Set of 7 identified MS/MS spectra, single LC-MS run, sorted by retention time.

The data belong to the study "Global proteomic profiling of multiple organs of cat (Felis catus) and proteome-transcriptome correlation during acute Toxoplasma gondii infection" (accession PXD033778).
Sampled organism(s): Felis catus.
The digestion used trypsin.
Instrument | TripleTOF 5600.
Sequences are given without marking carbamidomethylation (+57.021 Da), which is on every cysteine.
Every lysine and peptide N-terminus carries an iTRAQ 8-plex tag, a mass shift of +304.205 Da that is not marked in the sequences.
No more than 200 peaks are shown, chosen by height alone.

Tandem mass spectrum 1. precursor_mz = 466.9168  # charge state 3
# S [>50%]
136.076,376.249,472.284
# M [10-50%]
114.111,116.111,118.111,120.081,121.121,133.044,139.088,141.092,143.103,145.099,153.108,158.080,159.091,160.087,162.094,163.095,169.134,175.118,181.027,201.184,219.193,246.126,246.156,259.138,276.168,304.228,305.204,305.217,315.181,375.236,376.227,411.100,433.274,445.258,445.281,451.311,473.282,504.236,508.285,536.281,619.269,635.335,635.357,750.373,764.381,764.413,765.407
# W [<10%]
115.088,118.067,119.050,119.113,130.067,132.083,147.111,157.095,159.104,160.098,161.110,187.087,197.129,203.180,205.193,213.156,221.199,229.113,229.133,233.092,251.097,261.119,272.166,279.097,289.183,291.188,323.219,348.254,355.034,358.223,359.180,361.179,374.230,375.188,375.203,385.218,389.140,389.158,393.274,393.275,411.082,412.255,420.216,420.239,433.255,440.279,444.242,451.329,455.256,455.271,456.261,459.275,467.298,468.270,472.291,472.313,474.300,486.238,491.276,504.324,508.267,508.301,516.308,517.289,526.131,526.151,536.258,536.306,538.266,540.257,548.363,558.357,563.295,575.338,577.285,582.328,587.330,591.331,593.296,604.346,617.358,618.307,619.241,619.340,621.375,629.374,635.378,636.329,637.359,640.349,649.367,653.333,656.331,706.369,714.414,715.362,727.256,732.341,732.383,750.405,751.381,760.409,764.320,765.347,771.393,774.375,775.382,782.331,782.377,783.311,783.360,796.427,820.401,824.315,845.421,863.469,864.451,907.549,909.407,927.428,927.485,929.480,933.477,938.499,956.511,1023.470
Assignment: ACLDYPVTR (very likely)
Formula: C54[13C]7H99N16[15N]O18S
Matched intensity: 35%
Protein: PSI domain-containing protein (TAFA3, A0ABI7ZWQ5)
Ion assignments: [(175.118, "y1"), (276.168, "y2"), (375.236, "y3"), (472.291, "y4"), (635.357, "y5"), (750.373, "y6"), (863.469, "y7"), (376.249, "b1"), (536.281, "b2"), (649.367, "b3"), (764.381, "b4"), (259.138, "y2-NH3"), (455.256, "y4-NH3"), (732.383, "y6-H2O"), (348.254, "a1"), (508.285, "a2"), (621.375, "a3"), (133.044, "imm C(cam)"), (136.076, "imm Y"), (114.111, "tag reporter"), (116.111, "tag reporter"), (118.111, "tag reporter"), (119.113, "tag reporter"), (121.121, "tag reporter"), (751.381, "y6 13C")]

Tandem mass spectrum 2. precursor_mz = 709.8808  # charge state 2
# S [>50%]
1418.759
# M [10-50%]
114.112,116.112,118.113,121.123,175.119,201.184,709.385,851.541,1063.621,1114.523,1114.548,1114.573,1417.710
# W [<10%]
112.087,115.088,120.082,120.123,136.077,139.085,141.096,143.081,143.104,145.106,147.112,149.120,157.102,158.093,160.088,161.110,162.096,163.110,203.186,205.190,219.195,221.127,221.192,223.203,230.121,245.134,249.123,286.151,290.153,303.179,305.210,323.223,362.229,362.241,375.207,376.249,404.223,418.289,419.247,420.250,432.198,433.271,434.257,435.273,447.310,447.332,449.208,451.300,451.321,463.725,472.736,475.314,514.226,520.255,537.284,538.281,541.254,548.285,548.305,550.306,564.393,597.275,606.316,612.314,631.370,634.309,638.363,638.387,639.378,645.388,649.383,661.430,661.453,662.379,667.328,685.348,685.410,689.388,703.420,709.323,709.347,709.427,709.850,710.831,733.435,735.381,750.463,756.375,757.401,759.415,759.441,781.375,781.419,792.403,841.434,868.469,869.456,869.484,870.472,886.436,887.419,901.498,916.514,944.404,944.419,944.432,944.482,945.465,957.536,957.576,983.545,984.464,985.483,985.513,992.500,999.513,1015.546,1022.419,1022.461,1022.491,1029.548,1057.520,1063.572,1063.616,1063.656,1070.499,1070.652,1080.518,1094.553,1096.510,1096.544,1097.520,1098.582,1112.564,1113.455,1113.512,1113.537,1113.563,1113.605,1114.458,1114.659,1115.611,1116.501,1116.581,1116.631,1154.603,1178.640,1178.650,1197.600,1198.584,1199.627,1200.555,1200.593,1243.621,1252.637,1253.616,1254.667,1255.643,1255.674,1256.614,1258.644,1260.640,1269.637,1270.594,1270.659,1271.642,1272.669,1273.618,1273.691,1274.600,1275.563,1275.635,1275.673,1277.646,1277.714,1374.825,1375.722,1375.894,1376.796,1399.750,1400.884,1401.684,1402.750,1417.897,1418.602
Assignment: GLYFTETQR (very likely)
Formula: C57[13C]7H99N16[15N]O19
Matched intensity: 22%
Protein: Laminin subunit alpha 3 (LAMA3, A0ABI7WDR3)
Ion assignments: [(175.119, "y1"), (303.179, "y2"), (404.223, "y3"), (634.309, "y5"), (781.375, "y6"), (944.432, "y7"), (1057.520, "y8"), (362.229, "b1"), (475.314, "b2"), (638.387, "b3"), (1015.546, "b6"), (1116.581, "b7"), (158.093, "y1-NH3"), (286.151, "y2-NH3"), (463.725, "y7-H2O²⁺"), (520.255, "y8-H2O²⁺"), (868.469, "b5-H2O"), (1098.582, "b7-H2O"), (447.332, "a2"), (112.087, "imm R-NH3"), (136.077, "imm Y"), (305.210, "cleaved tag"), (114.112, "tag reporter"), (116.112, "tag reporter"), (118.113, "tag reporter"), (120.123, "tag reporter"), (121.123, "tag reporter")]

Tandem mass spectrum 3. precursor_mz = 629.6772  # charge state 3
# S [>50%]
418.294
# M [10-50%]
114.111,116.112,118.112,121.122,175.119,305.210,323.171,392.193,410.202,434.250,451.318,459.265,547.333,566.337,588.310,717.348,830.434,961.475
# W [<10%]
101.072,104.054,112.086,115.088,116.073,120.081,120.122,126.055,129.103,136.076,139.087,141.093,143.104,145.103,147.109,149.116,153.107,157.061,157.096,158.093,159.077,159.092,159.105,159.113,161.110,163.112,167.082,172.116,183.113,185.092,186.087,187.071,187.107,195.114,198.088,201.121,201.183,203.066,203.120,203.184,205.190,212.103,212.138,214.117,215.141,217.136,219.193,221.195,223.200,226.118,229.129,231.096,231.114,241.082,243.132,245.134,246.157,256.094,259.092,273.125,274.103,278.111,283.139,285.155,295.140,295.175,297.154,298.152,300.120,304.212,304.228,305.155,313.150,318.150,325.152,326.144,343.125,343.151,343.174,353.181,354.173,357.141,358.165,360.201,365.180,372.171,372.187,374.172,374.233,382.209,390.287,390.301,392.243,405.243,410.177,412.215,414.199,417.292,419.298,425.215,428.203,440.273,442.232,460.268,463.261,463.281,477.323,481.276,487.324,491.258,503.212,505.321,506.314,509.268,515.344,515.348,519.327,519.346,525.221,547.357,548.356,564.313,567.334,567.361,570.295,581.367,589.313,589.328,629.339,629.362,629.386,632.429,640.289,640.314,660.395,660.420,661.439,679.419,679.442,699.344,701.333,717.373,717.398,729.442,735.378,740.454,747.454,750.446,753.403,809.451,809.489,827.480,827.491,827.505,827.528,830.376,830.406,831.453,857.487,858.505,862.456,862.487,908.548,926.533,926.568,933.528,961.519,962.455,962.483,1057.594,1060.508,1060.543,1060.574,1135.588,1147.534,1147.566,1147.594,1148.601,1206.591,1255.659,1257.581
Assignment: LPPQSVMIEEVNAR (near certain)
Formula: C75[13C]7H139N22[15N]O25S
Matched intensity: 48%
Protein: Dimethylaniline monooxygenase [N-oxide-forming] (FMO1, A0ABI7WAA9)
Ion assignments: [(175.119, "y1"), (246.157, "y2"), (360.201, "y3"), (459.265, "y4"), (588.310, "y5"), (717.348, "y6"), (830.434, "y7"), (961.475, "y8"), (1060.543, "y9"), (1147.566, "y10"), (735.378, "y13²⁺"), (418.294, "b1"), (515.348, "b2"), (740.454, "b4"), (827.480, "b5"), (926.568, "b6"), (1057.594, "b7"), (158.093, "y1-NH3"), (229.129, "y2-NH3"), (343.174, "y3-NH3"), (442.232, "y4-NH3"), (570.295, "y5-H2O"), (699.344, "y6-H2O"), (809.489, "b5-H2O"), (908.548, "b6-H2O"), (390.301, "a1"), (285.155, "int VNA"), (295.140, "int PQS-H2O"), (313.150, "int PQS"), (318.150, "int SVM"), (323.171, "int PPQ"), (374.172, "int MIE"), (410.202, "int PPQS"), (412.215, "int PQSV"), (414.199, "int EVNA"), (503.212, "int MIEE"), (509.268, "int PPQSV"), (640.314, "int PPQSVM"), (101.072, "imm Q"), (104.054, "imm M"), (112.086, "imm R-NH3"), (305.210, "cleaved tag"), (114.111, "tag reporter"), (116.112, "tag reporter"), (118.112, "tag reporter"), (120.122, "tag reporter"), (121.122, "tag reporter"), (419.298, "b1 13C"), (460.268, "y4 13C"), (589.313, "y5 13C"), (962.483, "y8 13C")]

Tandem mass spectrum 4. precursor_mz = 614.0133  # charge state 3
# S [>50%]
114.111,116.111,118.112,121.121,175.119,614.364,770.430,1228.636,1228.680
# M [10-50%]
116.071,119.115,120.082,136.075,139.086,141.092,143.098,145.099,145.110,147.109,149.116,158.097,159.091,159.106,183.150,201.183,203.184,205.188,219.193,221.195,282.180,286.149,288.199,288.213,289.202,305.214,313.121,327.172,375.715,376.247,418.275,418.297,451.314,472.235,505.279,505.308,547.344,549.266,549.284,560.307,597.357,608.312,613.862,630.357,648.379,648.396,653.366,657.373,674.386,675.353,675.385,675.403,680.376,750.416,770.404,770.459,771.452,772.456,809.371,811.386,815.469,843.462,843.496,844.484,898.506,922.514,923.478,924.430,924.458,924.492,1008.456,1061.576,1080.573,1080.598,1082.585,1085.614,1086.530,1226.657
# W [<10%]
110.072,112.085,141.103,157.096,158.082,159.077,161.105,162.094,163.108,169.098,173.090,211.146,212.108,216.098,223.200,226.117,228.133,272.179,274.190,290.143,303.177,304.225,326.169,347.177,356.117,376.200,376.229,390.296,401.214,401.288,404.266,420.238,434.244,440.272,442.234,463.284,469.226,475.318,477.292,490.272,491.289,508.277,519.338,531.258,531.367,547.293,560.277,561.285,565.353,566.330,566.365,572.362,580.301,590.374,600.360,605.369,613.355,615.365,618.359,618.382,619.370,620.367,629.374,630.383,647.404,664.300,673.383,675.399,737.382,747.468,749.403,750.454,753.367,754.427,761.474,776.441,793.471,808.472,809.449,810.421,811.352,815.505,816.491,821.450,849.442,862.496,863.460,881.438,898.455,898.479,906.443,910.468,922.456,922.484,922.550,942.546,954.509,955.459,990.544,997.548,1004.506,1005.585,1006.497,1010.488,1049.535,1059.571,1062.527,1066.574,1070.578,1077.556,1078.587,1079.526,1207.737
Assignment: AELGPAVQPLAWQR (very likely)
Formula: C77[13C]7H134N23[15N]O22
Matched intensity: 24%
Protein: Complement factor D (MPP2, A0ABI8A755)
Ion assignments: [(175.119, "y1"), (303.177, "y2"), (673.383, "y5"), (770.430, "y6"), (898.479, "y7"), (997.548, "y8"), (376.247, "b1"), (618.382, "b3"), (675.403, "b4"), (843.496, "b6"), (942.546, "b7"), (286.149, "y2-NH3"), (472.235, "y3-NH3"), (600.360, "b3-H2O"), (657.373, "b4-H2O"), (754.427, "b5-H2O"), (477.292, "a2"), (590.374, "a3"), (647.404, "a4"), (112.085, "imm R-NH3"), (159.091, "imm W"), (305.214, "cleaved tag"), (114.111, "tag reporter"), (116.111, "tag reporter"), (118.112, "tag reporter"), (119.115, "tag reporter"), (121.121, "tag reporter")]

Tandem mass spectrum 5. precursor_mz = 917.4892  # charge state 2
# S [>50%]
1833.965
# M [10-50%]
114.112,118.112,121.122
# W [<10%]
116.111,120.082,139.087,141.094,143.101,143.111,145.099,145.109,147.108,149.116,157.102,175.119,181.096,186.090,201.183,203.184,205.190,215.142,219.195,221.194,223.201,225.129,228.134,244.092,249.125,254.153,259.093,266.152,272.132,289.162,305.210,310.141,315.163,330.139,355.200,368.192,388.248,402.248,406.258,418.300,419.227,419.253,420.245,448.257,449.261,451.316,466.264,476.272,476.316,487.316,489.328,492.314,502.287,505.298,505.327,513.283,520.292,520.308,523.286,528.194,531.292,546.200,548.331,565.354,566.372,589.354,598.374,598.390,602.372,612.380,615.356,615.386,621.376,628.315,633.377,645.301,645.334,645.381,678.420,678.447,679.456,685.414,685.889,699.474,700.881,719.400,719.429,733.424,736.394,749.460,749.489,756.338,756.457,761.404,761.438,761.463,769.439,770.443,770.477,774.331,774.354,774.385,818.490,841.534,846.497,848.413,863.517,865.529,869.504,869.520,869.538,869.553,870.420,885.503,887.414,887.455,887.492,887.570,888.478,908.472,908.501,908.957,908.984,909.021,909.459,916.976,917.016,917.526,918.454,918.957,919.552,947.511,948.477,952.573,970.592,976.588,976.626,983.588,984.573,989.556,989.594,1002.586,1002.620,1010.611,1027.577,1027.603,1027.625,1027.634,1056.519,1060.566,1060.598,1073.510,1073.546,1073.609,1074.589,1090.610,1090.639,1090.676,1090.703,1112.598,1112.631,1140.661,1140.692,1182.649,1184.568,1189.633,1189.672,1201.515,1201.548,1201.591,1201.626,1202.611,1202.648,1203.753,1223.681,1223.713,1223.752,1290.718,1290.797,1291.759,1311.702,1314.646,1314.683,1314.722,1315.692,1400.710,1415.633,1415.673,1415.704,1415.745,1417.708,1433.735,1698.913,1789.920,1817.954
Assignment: NTIQWLENELNR (near certain)
Formula: C73[13C]7H128N23[15N]O25
Matched intensity: 45%
Protein: Kinesin-like protein (KIF5B, A0ABI7ZCH8)
Ion assignments: [(175.119, "y1"), (289.162, "y2"), (402.248, "y3"), (531.292, "y4"), (645.334, "y5"), (774.385, "y6"), (887.455, "y7"), (1073.546, "y8"), (1201.591, "y9"), (1314.683, "y10"), (1415.745, "y11"), (419.253, "b1"), (520.308, "b2"), (633.377, "b3"), (761.438, "b4"), (947.511, "b5"), (1060.598, "b6"), (1189.633, "b7"), (272.132, "y2-NH3"), (513.283, "y4-H2O"), (628.315, "y5-NH3"), (870.420, "y7-NH3"), (1056.519, "y8-NH3"), (1184.568, "y9-NH3"), (502.287, "b2-H2O"), (615.386, "b3-H2O"), (1415.704, "b9-NH3"), (492.314, "a2"), (908.472, "parent-H2O²⁺"), (908.984, "parent-NH3²⁺"), (1833.965, "parent"), (305.210, "cleaved tag"), (114.112, "tag reporter"), (116.111, "tag reporter"), (118.112, "tag reporter"), (121.122, "tag reporter"), (1315.692, "y10 13C")]

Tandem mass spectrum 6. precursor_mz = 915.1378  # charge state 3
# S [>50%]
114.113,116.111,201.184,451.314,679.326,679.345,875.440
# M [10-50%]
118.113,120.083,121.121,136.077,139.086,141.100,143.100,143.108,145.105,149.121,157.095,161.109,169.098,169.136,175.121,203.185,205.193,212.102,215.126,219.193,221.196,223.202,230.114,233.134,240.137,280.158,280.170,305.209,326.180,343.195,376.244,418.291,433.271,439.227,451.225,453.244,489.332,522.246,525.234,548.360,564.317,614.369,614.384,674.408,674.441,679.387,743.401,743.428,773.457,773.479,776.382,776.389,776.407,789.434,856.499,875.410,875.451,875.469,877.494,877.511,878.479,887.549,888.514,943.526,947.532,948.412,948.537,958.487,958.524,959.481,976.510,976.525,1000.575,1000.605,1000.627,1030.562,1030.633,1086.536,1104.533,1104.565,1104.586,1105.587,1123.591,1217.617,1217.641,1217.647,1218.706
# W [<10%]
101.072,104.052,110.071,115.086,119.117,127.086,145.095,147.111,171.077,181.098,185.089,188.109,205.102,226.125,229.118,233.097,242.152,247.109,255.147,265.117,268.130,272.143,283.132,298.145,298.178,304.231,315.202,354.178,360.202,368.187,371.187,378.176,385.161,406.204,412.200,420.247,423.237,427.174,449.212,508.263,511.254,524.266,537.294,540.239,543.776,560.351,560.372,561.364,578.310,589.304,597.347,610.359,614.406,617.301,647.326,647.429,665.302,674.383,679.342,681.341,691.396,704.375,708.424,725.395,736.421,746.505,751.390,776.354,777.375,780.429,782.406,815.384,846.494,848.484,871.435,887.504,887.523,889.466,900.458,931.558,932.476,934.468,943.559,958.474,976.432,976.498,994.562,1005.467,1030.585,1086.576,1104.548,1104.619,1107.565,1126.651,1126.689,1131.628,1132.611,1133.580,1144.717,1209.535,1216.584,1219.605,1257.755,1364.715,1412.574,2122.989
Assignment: QMDPVTQLYTMTSSLEYK (near certain)
Formula: C107[13C]14H195N27[15N]2O38S2
Matched intensity: 27%
Protein: CD166 antigen (ALCAM, A0ABI7X3W5)
Ion assignments: [(451.314, "y1"), (614.384, "y2"), (743.428, "y3"), (856.499, "y4"), (943.526, "y5"), (1030.562, "y6"), (1131.628, "y7"), (433.271, "b1"), (564.317, "b2"), (679.342, "b3"), (776.389, "b4"), (875.469, "b5"), (976.510, "b6"), (1104.565, "b7"), (1217.647, "b8"), (597.347, "y2-NH3"), (420.247, "y4-NH3²⁺"), (875.451, "y12-H2O²⁺"), (958.487, "b6-H2O"), (1086.536, "b7-H2O"), (298.178, "int PVT"), (343.195, "int TQL"), (101.072, "imm Q"), (104.052, "imm M"), (136.077, "imm Y"), (114.113, "tag reporter"), (116.111, "tag reporter"), (118.113, "tag reporter"), (119.117, "tag reporter"), (121.121, "tag reporter"), (959.481, "b6-H2O 13C")]

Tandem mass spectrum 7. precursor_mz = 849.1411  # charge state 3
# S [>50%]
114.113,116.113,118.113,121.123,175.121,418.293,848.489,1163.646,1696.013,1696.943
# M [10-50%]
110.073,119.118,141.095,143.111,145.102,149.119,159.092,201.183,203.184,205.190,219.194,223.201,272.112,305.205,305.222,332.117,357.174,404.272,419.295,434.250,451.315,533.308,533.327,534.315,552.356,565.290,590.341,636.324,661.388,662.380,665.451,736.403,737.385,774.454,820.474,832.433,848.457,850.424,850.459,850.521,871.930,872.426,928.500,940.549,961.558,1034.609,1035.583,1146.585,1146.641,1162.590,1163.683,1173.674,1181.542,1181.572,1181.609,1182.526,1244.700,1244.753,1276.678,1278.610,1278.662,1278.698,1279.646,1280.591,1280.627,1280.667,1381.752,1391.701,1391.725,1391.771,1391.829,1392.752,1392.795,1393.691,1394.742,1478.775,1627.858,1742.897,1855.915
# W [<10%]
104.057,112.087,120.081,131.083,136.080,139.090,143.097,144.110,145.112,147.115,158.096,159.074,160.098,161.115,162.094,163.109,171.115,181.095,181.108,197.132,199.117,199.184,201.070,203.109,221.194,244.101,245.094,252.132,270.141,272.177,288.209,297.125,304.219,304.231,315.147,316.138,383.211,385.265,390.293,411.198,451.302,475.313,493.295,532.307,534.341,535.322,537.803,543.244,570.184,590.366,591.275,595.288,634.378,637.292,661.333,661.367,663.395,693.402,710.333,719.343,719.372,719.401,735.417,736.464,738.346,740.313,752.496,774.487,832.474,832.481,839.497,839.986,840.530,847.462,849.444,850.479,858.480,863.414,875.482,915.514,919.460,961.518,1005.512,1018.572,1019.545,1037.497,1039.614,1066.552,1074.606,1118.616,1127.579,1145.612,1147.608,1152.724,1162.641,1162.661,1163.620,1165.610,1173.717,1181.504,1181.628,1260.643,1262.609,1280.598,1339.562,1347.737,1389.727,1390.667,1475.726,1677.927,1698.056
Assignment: EMATISEDVIIVTSSLTK (very likely)
Formula: C97[13C]14H193N25[15N]2O37S
Matched intensity: 20%
Protein: Coatomer subunit gamma (COPG2, A0ABI7WRT2)
Ion assignments: [(451.315, "y1"), (552.356, "y2"), (665.451, "y3"), (839.497, "y5"), (940.549, "y6"), (1039.614, "y7"), (1152.724, "y8"), (434.250, "b1"), (565.290, "b2"), (636.324, "b3"), (737.385, "b4"), (1181.572, "b8"), (1280.627, "b9"), (1393.691, "b10"), (534.341, "y2-H2O"), (1677.927, "y13-H2O"), (719.372, "b4-H2O"), (832.433, "b5-H2O"), (1262.609, "b9-H2O"), (114.113, "tag reporter"), (116.113, "tag reporter"), (118.113, "tag reporter"), (119.118, "tag reporter"), (121.123, "tag reporter")]